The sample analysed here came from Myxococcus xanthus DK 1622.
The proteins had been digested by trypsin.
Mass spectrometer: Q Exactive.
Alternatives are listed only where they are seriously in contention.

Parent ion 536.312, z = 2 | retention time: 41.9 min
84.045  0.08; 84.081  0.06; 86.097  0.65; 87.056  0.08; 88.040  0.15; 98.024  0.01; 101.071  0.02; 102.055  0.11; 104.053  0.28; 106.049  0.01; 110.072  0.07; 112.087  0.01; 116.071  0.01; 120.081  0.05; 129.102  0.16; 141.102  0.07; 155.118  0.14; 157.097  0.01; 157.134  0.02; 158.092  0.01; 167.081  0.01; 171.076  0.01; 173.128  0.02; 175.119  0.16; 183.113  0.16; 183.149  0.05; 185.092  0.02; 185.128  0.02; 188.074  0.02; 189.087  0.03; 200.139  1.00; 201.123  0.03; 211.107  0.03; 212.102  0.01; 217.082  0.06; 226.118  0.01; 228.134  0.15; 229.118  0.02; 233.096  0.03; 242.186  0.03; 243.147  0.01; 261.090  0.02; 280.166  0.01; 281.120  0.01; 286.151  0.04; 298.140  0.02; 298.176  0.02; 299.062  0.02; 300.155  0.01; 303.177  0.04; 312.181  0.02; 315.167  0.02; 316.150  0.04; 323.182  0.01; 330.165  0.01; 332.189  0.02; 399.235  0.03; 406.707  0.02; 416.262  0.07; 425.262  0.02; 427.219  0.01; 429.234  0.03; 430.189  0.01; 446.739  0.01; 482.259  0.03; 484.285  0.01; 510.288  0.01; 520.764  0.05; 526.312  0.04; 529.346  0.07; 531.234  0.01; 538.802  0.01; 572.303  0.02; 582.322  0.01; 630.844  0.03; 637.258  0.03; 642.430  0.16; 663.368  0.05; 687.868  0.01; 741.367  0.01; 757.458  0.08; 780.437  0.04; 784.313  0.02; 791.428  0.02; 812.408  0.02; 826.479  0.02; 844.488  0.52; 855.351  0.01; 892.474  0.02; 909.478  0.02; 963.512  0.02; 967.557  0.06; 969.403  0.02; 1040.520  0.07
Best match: NISDLLLQR (99%)
Mods: none; Formula: C46H82N14O15; Share of listed intensity explained: 63%; Bond coverage: 7 of 8; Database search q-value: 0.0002; Protein's organism: Myxococcus xanthus; Neutral mass: 1070.609 Da; Order taken from the database: N1-I2
What each peak is:
175.119	y1
303.177	y2
416.262	y3
529.346	y4
642.430	y5
757.458	y6
844.488	y7
228.134	b2
315.167	b3
430.189	b4
158.092	y1-NH3
286.151	y2-NH3
399.235	y3-NH3
826.479	y7-H2O
211.107	b2-NH3
298.140	b3-NH3
87.056	a1
200.139	a2
173.128	int. IS-CO
183.113	int. IS-H2O
201.123	int. IS
229.118	int. DL
316.150	int. ISD
429.234	int. ISDL
84.045	immonium Q-NH3
86.097	immonium L/I
88.040	immonium D
101.071	immonium Q
112.087	immonium R-NH3
Likely co-fragmented peptide: MENRPLALDMPLSELKNPSIATQHTLHR (6+), giving b2 261.090, y3 425.262, y4 526.312, b4 531.234, y5 663.368, b6 741.367, y6 791.428, b7 812.408, y7 892.474, y8 963.512, b9 1040.520